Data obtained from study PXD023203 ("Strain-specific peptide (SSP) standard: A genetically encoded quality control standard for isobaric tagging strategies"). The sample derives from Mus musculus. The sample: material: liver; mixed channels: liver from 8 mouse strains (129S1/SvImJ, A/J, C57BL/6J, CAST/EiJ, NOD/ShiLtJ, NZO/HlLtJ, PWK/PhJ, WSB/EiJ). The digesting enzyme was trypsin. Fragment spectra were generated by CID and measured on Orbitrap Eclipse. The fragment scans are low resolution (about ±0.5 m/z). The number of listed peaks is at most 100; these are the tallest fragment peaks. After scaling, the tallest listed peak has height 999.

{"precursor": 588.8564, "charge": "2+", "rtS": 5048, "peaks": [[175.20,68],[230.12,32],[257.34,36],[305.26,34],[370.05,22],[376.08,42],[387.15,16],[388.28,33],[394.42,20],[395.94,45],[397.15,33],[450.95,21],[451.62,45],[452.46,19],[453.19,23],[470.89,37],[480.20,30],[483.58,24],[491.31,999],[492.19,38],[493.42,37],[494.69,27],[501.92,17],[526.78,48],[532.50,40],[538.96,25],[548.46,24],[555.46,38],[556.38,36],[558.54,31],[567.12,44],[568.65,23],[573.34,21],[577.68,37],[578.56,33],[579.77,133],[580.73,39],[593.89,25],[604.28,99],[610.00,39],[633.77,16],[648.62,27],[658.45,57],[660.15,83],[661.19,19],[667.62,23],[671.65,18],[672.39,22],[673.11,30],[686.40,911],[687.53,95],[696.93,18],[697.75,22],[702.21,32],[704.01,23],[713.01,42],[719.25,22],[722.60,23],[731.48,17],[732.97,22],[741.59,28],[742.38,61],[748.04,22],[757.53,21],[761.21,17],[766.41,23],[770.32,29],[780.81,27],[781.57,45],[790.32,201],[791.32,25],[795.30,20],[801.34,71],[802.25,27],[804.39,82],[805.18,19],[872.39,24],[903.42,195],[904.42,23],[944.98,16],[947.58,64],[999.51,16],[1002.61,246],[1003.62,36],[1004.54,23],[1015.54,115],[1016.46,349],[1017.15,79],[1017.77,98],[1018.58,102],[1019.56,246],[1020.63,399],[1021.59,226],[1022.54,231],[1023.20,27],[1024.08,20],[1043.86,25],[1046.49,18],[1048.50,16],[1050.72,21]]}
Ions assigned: 175.20 [y(1)]; 573.34 [y(4)]; 686.40 [y(5)]; 801.34 [y(6)]; 376.08 [b(1)]; 491.31 [b(2)]; 604.28 [b(3)]; 790.32 [b(4)]; 903.42 [b(5)]; 1002.61 [b(6)]; 579.77 [parent-H2O²⁺]; 492.19 [b(2) 13C]; 687.53 [y(5) 13C]; 791.32 [b(4) 13C]; 802.25 [y(6) 13C]; 904.42 [b(5) 13C]; 1003.62 [b(6) 13C]
Top candidate: (tmtpro)-ADIWLVR
Reliability: 0.98
Elemental formula: C49[13C]7H90N12[15N]2O13; Monoisotopic mass: 1175.6987 Da; Precursor error: -0.4 ppm; Matched intensity: 44%; Cleavages seen: 6 of 6; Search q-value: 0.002; Source protein: UDP-glucuronosyltransferase (Ugt2b1, Q8R084); Organism: Mus musculus; Measured neutral mass: 1175.698 Da; Residues whose order the peaks leave open: none